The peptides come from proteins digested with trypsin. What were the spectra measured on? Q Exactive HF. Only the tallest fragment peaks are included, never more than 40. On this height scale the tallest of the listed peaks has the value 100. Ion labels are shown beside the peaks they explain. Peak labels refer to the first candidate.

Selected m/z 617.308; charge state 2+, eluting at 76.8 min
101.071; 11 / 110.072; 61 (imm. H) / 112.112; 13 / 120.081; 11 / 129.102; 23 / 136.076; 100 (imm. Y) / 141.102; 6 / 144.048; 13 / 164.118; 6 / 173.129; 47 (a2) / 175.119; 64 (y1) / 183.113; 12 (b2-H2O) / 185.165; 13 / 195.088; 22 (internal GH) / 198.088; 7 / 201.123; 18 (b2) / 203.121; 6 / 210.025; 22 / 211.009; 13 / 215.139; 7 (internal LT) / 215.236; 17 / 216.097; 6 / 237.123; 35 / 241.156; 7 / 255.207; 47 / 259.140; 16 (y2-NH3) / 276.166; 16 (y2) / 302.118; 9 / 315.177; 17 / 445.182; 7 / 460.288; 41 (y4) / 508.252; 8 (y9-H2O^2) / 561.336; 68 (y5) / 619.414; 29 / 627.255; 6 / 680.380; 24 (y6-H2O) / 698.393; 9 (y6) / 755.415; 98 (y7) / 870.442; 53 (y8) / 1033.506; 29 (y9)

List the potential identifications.
VTYDGHTALTR (strong)

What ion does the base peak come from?
The signal at m/z 136.076 is annotated imm. Y: the immonium ion of tyrosine.

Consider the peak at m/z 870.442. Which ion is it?
m/z 870.442 is identified as y8, representing the last 8 residues (DGHTALTR), charge 1+.

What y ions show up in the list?
y1, y2, y4, y5, y6, y7, y8 and y9.